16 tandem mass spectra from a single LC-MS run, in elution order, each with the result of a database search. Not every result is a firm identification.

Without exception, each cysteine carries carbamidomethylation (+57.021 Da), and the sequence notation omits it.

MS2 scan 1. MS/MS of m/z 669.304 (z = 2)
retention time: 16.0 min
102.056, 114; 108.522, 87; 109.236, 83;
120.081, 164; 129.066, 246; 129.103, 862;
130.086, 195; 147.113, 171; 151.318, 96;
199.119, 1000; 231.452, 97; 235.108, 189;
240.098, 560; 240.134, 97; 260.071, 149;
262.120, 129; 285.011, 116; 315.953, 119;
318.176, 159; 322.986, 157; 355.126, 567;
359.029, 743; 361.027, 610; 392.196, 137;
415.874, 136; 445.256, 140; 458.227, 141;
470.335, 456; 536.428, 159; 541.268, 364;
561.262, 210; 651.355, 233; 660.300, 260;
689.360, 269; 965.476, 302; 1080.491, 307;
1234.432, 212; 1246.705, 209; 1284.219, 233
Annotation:
147.113: y1
318.176: y3
561.262: y5
689.360: y6
965.476: y8
1080.491: y9
129.103: y1-H2O
130.086: y1-NH3
240.098: b2-H2O
355.126: b3-H2O
102.056: a1
660.300: p-H2O++
120.081: immonium F
Peptide call: EQDFEKNEGNK (confidence 99%)
Order not shown by the fragments: E1-Q2, F4-E5, N7-E8, G9-N10

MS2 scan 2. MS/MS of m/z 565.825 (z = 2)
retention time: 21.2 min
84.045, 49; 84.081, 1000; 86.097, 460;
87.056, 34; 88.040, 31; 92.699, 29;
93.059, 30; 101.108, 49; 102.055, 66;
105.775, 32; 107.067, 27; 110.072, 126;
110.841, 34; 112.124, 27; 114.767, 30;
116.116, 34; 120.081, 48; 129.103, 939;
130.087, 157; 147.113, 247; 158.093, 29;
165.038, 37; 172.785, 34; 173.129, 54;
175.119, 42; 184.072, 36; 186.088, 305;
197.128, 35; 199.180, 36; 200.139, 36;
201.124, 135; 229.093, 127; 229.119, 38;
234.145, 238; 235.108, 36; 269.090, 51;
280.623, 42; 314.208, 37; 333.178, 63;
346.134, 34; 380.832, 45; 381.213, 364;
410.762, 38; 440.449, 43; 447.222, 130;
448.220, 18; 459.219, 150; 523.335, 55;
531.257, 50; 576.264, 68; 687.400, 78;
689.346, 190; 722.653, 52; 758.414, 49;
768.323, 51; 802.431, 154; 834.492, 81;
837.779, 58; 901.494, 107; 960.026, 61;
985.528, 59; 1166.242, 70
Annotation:
147.113: y1
333.178: y3
447.222: y4
576.264: y5
689.346: y6
802.431: y7
901.494: y8
129.103: y1-H2O
130.087: y1-NH3
985.528: y9-NH3
101.108: a1
314.208: int. TVI
84.045: immonium E-H2O
84.081: immonium K-NH3
86.097: immonium L/I
87.056: immonium N
88.040: immonium D
102.055: immonium E
Peptide call: KTVIIENADK (confidence 99%)
Order not shown by the fragments: K1-T2, A8-D9

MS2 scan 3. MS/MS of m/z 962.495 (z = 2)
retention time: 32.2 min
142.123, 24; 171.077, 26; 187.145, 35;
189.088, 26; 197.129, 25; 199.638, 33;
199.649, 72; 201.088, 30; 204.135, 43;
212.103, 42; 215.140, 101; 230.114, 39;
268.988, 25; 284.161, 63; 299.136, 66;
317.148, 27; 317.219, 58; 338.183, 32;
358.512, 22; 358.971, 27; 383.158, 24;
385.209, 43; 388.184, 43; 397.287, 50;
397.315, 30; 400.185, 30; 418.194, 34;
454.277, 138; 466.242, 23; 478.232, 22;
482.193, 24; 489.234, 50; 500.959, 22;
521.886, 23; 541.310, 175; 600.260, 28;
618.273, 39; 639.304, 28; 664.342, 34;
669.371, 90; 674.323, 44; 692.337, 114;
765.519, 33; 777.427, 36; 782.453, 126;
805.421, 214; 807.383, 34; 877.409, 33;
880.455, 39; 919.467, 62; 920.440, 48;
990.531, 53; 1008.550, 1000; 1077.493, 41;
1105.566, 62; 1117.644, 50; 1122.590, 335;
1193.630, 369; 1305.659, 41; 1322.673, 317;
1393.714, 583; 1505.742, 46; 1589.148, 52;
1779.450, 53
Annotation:
204.135: y2
317.219: y3
454.277: y4
541.310: y5
669.371: y6
782.453: y7
1008.550: y9
1122.590: y10
1193.630: y11
1322.673: y12
1393.714: y13
215.140: b2
990.531: y9-H2O
1105.566: y10-NH3
197.129: b2-H2O
284.161: b3-H2O
385.209: b4-H2O
187.145: a2
171.077: int. TS-H2O
189.088: int. TS
201.088: int. AE
212.103: int. NP
230.114: int. TQ
299.136: int. STQ-H2O
317.148: int. STQ
338.183: int. SHI
388.184: int. STQA
400.185: int. QAEA
418.194: int. TSTQ
466.242: int. LQSH
692.337: int. PELQSH
Peptide call: ITSTQAEANPELQSHIGK (confidence 99%)
Order not shown by the fragments: I1-T2, S3-Q5, P10-E11, G17-K18

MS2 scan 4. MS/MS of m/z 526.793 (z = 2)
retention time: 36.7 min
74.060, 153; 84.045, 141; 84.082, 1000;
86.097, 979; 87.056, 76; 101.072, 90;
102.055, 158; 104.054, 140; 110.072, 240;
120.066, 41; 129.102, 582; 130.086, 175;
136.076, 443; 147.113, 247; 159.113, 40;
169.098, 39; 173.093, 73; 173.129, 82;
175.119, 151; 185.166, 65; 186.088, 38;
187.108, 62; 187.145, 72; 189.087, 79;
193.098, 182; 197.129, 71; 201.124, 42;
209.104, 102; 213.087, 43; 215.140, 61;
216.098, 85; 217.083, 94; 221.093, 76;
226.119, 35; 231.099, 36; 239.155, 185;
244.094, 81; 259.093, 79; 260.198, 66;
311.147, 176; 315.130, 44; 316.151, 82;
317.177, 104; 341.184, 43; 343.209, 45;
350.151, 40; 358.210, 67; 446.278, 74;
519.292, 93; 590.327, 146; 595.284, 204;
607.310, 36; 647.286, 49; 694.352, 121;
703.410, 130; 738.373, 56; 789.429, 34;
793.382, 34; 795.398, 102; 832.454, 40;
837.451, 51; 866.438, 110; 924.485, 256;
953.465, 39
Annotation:
147.113: y1
260.198: y2
446.278: y3
837.451: y6
924.485: y7
607.310: b5
793.382: b6
129.102: y1-H2O
130.086: y1-NH3
316.151: int. SVE
84.045: immonium E-H2O
84.082: immonium K-NH3
86.097: immonium L/I
102.055: immonium E
136.076: immonium Y
Peptide call: KSVEYWLK (confidence 99%)
Order not shown by the fragments: V3-Y5

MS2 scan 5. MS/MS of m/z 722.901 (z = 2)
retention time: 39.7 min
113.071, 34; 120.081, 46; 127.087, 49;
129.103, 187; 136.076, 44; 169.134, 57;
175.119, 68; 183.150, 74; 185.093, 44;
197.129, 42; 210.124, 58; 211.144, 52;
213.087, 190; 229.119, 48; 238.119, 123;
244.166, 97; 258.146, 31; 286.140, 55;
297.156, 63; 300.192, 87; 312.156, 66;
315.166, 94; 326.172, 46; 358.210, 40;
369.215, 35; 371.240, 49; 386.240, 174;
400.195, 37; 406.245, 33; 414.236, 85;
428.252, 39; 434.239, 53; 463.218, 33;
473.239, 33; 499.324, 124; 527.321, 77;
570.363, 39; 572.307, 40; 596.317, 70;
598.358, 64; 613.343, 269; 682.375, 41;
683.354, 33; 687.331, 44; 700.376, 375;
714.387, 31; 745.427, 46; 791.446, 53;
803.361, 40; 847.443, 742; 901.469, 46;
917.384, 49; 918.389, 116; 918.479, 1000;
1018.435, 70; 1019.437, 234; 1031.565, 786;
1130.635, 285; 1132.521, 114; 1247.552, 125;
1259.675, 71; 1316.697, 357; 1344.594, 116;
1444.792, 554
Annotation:
175.119: y1
918.479: y10
1031.565: y11
1130.635: y12
1259.675: y13
1316.697: y14
315.166: b3
414.236: b4
527.321: b5
297.156: b3-H2O
386.240: a4
499.324: a5
714.387: p-NH3++
1444.792: p
258.146: int. GIS
286.140: int. GEV
Peptide call: KGEVLGISGLMGAGR (confidence 90%)
Order not shown by the fragments: G6-G14
Further peaks fit a co-eluting peptide: VPDLTDDDVDNPK [z=2] - b2 197.129, y2 244.166, b3 312.156, y3 358.210, y4 473.239, y5 572.307, y6 687.331, y8 917.384, y9 1018.435

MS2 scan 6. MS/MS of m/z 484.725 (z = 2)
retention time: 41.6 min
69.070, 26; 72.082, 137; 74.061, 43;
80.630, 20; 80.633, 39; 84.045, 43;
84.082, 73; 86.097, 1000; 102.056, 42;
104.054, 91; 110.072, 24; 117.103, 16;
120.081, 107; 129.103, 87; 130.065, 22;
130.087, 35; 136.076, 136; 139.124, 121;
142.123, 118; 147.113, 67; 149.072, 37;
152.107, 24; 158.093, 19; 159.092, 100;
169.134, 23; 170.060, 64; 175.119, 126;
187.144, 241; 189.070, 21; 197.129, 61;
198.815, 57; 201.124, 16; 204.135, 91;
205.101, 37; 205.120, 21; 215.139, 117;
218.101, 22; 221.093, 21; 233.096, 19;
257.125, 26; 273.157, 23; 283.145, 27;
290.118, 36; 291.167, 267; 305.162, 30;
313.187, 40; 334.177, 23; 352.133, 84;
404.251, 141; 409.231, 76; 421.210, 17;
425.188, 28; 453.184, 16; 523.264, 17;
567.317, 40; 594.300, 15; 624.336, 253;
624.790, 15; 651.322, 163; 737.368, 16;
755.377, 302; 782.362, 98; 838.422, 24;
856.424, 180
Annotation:
175.119: y1
523.264: y4
594.300: y5
651.322: y6
782.362: y7
158.093: y1-NH3
305.162: y2-NH3
104.054: immonium M
120.081: immonium F
159.092: immonium W
Peptide call: WMGANSFR (confidence 90%)
Order not shown by the fragments: N5-F7
Further peaks fit a co-eluting peptide: ITMGYLSGK [z=2] - y1 147.113, y2 204.135, b2 215.139, y3 291.167, y4 404.251, y5 567.317, y6 624.336, y7 755.377, y8 856.424

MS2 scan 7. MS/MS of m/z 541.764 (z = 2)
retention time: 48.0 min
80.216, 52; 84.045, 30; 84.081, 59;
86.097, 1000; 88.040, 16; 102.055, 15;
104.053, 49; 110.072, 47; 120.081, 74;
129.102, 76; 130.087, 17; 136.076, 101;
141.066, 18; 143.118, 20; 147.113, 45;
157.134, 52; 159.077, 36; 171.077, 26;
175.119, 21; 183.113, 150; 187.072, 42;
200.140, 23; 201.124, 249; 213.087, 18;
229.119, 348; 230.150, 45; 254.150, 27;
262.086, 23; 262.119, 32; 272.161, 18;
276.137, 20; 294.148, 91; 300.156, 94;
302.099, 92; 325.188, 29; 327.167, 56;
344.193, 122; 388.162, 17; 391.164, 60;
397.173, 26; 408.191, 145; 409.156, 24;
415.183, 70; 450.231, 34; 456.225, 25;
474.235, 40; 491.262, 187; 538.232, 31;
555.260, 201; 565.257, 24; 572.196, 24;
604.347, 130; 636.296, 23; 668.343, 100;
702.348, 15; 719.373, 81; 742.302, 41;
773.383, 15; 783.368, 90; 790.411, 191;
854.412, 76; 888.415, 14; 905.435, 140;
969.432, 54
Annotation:
147.113: y1
294.148: y2
408.191: y3
555.260: y4
668.343: y5
783.368: y6
854.412: y7
969.432: y8
229.119: b2
300.156: b3
415.183: b4
129.102: y1-H2O
130.087: y1-NH3
230.150: y2-CH4SO
276.137: y2-H2O
344.193: y3-CH4SO
391.164: y3-NH3
491.262: y4-CH4SO
538.232: y4-NH3
604.347: y5-CH4SO
719.373: y6-CH4SO
790.411: y7-CH4SO
905.435: y8-CH4SO
397.173: b4-H2O
201.124: a2
272.161: a3
159.077: int. DA-CO
187.072: int. DA
262.086: int. NM[Oxidation]
262.119: int. FN
302.099: int. DAD
409.156: int. FNM[Oxidation]
84.081: immonium K-NH3
86.097: immonium L/I
88.040: immonium D
104.053: immonium M
120.081: immonium F
Peptide call: LDADIFNM[Oxidation]K (confidence 99%)
Order not shown by the fragments: none
Further peaks fit a co-eluting peptide: DMGMHVAIMADSTSR [z=3] - y1 175.119, y4 450.231, y5 565.257, b5 572.196, y6 636.296, b7 742.302

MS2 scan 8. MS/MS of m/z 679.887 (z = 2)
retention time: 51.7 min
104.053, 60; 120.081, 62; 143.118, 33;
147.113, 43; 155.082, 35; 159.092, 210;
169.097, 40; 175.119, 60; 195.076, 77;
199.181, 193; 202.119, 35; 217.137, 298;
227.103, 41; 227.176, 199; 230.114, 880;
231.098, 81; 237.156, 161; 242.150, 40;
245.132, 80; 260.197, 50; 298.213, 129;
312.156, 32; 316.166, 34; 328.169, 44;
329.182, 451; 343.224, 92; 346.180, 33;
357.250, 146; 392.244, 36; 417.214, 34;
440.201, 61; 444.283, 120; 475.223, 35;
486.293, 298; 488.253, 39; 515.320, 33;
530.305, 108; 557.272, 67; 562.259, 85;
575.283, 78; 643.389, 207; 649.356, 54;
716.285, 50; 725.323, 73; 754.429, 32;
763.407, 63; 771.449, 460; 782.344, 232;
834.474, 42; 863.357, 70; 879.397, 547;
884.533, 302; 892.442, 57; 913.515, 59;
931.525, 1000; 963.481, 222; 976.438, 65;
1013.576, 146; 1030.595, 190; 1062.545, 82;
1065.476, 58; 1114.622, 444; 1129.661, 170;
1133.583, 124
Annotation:
147.113: y1
260.197: y2
357.250: y3
444.283: y4
515.320: y5
834.474: y8
931.525: y9
1030.595: y10
1129.661: y11
230.114: b2
329.182: b3
913.515: y9-H2O
1013.576: y10-NH3
312.156: b3-NH3
202.119: a2
316.166: int. PAF
417.214: int. PAFT
488.253: int. PAFTA
575.283: int. PAFTAS
120.081: immonium F
Peptide call: TQVVPAFTASPLK (confidence 99%)
Order not shown by the fragments: T1-Q2, A6-T8
Further peaks fit a co-eluting peptide: LLAVAENYPELK [z=2] - b2 227.176, b3 298.213, y4 486.293, y5 649.356, y7 892.442, y8 963.481, y9 1062.545, y10 1133.583

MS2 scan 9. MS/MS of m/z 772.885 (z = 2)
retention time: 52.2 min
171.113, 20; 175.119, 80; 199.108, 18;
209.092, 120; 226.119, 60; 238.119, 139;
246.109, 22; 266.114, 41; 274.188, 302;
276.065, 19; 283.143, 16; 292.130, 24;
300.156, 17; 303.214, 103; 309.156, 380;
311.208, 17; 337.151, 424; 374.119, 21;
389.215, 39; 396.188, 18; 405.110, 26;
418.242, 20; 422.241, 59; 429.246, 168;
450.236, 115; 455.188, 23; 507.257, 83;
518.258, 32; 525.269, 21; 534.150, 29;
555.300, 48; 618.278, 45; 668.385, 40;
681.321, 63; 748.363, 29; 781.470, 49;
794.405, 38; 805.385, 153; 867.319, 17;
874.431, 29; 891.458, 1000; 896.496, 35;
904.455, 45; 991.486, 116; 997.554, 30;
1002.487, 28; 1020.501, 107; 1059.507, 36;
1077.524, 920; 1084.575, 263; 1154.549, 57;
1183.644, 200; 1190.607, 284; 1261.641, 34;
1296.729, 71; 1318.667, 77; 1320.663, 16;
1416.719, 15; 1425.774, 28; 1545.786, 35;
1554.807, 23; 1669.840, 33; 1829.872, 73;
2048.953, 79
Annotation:
175.119: y1
274.188: y2
389.215: y3
518.258: y4
681.321: y5
794.405: y6
891.458: y7
1020.501: y8
1077.524: y9
1190.607: y10
1261.641: y11
1318.667: y12
525.269: b6
874.431: y7-NH3
1002.487: y8-H2O
1059.507: y9-H2O
209.092: b2-H2O
266.114: b3-H2O
337.151: b4-H2O
450.236: b5-H2O
507.257: b6-H2O
199.108: a2
171.113: int. LG
226.119: int. PGA
300.156: int. LGE
618.278: int. PLYED
Peptide call: EPGALGEPLYEDVR (confidence 99%)
Order not shown by the fragments: E1-P2
Further peaks fit a co-eluting peptide: GVLGYCDEEIVSTDIIHDKR [z=3] - y2 303.214, y3 418.242, y4 555.300, y5 668.385, y6 781.470, y7 896.496, y9 1084.575, y10 1183.644, y11 1296.729, y12 1425.774, y13 1554.807, y14 1669.840, y15 1829.872

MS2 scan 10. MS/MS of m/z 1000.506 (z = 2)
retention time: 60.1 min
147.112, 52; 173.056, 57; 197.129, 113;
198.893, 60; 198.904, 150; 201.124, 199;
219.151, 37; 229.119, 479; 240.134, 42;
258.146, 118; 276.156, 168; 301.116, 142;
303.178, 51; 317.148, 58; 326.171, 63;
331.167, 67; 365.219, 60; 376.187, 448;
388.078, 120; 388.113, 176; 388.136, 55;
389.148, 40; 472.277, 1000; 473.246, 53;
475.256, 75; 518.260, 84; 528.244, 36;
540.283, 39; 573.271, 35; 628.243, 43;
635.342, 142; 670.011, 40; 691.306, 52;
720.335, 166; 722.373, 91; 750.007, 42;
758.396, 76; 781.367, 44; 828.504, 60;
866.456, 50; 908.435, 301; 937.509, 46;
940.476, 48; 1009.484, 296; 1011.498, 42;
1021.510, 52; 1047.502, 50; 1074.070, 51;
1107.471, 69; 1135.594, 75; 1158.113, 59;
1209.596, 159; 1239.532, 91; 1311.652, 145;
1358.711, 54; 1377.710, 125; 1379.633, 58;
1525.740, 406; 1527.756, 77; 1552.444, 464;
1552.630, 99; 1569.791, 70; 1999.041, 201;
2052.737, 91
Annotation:
147.112: y1
276.156: y2
472.277: y4
635.342: y5
722.373: y6
908.435: y8
1009.484: y9
1209.596: y11
1525.740: y14
229.119: b2
376.187: b3
475.256: b4
258.146: y2-H2O
201.124: a2
197.129: int. PV
317.148: int. SQT
326.171: int. PVE
Peptide call: DLFVSQTSLTGESYPVEK (confidence 90%)
Order not shown by the fragments: D1-L2, S5-T7, S8-L9, G11-E12, P15-V16

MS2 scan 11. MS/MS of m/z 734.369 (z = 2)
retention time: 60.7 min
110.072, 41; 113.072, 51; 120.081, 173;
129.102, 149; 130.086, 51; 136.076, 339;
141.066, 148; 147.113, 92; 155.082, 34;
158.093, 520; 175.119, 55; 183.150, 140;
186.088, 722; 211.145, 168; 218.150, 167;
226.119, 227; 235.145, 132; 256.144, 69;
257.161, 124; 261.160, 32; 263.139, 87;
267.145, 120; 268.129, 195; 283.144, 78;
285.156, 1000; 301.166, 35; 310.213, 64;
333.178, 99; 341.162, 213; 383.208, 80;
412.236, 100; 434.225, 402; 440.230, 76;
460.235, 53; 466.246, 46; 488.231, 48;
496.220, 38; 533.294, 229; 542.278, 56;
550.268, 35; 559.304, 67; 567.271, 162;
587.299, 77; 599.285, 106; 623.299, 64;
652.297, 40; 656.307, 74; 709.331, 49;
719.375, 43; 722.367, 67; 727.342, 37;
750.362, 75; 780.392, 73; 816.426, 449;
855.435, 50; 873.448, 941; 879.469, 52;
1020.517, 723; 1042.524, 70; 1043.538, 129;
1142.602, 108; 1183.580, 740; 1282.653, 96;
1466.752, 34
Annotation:
147.113: y1
218.150: y2
333.178: y3
434.225: y4
533.294: y5
719.375: y6
816.426: y7
873.448: y8
1020.517: y9
1183.580: y10
1282.653: y11
186.088: b2
285.156: b3
129.102: y1-H2O
130.086: y1-NH3
855.435: y8-H2O
267.145: b3-H2O
268.129: b3-NH3
158.093: a2
257.161: a3
155.082: int. GP
235.145: int. VY-CO
263.139: int. VY
341.162: int. GPW
383.208: int. PWV
440.230: int. GPWV
488.231: int. FGPW
599.285: int. PWVTD
120.081: immonium F
136.076: immonium Y
Peptide call: NAVYFGPWVTDAK (confidence 99%)
Order not shown by the fragments: N1-A2

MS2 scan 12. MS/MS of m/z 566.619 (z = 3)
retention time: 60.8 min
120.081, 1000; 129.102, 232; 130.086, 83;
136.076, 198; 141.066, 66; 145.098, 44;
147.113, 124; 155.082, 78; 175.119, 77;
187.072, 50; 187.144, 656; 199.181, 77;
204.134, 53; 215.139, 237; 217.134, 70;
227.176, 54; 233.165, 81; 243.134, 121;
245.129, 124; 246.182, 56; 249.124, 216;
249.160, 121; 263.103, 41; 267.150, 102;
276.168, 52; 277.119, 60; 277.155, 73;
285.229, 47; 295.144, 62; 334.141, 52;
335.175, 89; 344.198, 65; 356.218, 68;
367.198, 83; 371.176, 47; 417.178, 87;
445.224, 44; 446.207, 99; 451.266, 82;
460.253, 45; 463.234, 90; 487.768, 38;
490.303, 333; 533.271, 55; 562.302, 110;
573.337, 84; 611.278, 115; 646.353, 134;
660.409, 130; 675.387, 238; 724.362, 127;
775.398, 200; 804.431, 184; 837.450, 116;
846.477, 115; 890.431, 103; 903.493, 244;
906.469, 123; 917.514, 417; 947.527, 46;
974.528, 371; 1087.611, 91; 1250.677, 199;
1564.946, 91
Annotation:
147.113: y1
246.182: y2
490.303: y4
660.409: y6
846.477: y8
947.527: y9
129.102: y1-H2O
130.086: y1-NH3
344.198: int. PFV
120.081: immonium F
Peptide call: TNDTFTATADGLPFVK (confidence 90%)
Order not shown by the fragments: T1-A7, A9-D10, G11-L12, P13-F14
Further peaks fit a co-eluting peptide: ADFIYLAKELQETR [z=3] - y1 175.119, b2 187.072, y2 276.168, b3 334.141, y4 533.271, y5 646.353, y6 775.398, y7 903.493, y8 974.528, y9 1087.611, y10 1250.677

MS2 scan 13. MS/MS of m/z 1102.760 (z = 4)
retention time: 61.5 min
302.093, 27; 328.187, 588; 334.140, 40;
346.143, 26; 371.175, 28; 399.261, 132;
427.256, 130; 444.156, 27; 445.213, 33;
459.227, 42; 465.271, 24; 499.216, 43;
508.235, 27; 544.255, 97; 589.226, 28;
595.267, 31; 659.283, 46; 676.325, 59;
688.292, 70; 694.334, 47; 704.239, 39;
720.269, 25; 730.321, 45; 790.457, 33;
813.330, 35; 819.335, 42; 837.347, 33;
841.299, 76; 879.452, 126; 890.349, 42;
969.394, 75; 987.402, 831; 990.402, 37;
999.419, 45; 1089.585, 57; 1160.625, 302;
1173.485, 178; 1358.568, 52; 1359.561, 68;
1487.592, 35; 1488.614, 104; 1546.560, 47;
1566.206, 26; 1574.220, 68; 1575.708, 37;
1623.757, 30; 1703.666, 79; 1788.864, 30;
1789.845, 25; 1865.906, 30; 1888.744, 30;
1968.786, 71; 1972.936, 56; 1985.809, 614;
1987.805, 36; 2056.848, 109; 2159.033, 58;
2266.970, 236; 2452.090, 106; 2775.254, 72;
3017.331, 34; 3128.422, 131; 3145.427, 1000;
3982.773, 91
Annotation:
544.255: y4
659.283: y5
730.321: y6
890.349: y7
987.402: y8
1173.485: y9
1358.568: y11
1487.592: y12
1703.666: y14
1888.744: y16
1985.809: y17
2056.848: y18
2266.970: y20
2452.090: y22
2775.254: y25
3145.427: y28
328.187: b3
427.256: b4
969.394: y8-H2O
1968.786: y17-NH3
3128.422: y28-NH3
399.261: a4
334.140: int. GEF
346.143: int. DVM
371.175: int. PCL
444.156: int. PCAD
459.227: int. LDVM
499.216: int. PGQTD
508.235: int. PCLH
595.267: int. PCLHS
694.334: int. PCLHSV
704.239: int. PCADME
1359.561: y11 iso1
Peptide call: VLDVMGTDGEFVPCLHSVGKPLAPGQTDEGQWPCADMEHK (confidence 90%)
Order not shown by the fragments: V1-D3, M5-V12, P13-L15, H16-V18, G19-K20, P21-L22, G25-Q26, T27-D28, G30-Q31, M37-K40

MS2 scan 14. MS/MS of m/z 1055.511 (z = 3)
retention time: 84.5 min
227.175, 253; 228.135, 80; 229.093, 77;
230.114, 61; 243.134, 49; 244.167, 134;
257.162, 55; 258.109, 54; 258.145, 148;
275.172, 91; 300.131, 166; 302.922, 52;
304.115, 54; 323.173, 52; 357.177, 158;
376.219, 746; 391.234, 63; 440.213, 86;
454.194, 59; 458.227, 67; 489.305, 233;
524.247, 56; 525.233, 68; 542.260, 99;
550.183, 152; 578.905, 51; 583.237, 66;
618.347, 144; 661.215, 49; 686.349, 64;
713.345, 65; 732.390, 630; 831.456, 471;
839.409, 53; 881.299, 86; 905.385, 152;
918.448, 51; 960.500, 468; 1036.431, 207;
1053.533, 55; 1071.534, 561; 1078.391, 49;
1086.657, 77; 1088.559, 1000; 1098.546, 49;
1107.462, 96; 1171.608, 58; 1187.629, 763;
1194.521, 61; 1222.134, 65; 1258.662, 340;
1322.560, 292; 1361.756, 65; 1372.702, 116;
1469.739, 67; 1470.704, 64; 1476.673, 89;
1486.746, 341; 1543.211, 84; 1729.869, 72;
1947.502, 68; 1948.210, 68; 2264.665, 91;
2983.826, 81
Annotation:
275.172: y2
376.219: y3
489.305: y4
618.347: y5
732.390: y6
831.456: y7
960.500: y8
1088.559: y9
1187.629: y10
1258.662: y11
1372.702: y12
1486.746: y13
1476.673: y27++
257.162: y2-H2O
258.145: y2-NH3
1071.534: y9-NH3
228.135: int. IN
229.093: int. NN
230.114: int. TQ
243.134: int. EI
258.109: int. QE
300.131: int. NNA
304.115: int. TDS
357.177: int. VQE
458.227: int. NEIT
Peptide call: VITDSM[Oxidation]DEMASGAIQINNAVQEVNEITQK (confidence 60%); alternatively VITDSMDEM[Oxidation]ASGAIQINNAVQEVNEITQK (confidence 30%)

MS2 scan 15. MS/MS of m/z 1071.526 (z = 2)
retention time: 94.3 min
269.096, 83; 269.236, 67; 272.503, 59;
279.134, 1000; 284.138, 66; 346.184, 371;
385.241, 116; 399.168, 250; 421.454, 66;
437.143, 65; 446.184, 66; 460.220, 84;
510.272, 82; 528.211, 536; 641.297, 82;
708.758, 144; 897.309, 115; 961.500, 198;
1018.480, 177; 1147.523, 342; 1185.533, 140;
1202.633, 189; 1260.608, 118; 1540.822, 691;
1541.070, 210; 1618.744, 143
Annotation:
346.184: y3
1018.480: y9
1147.523: y10
1260.608: y11
Peptide call: QIPWDELLEDDIETVGNR (confidence 60%)

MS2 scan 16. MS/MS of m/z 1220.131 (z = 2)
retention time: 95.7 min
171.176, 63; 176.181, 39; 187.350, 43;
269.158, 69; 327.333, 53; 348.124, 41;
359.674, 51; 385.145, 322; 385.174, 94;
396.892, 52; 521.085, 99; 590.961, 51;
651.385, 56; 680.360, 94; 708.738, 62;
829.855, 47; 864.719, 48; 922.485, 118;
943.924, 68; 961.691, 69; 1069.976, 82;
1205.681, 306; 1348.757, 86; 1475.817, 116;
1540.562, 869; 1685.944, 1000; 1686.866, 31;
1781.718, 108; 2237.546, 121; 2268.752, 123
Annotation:
680.360: y6
922.485: y8
1205.681: y11
1475.817: y14
1685.944: y16
348.124: b3
Peptide call: MDTASFTPLQAAGLLEISLDFAK (confidence 90%)
Order not shown by the fragments: M1-T3, A4-T7, P8-L9, Q10-A12, G13-L15, E16-I17, S18-K23

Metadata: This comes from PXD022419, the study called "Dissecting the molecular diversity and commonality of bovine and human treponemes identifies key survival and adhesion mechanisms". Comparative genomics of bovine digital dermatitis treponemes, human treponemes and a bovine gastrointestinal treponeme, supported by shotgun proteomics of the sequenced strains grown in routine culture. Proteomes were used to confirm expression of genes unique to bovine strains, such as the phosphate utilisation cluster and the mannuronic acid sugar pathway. Experimental condition: organism: Treponema phagedenis; material: cell pellet. The protein sample was treated with trypsin for digestion. The data come from Q Exactive.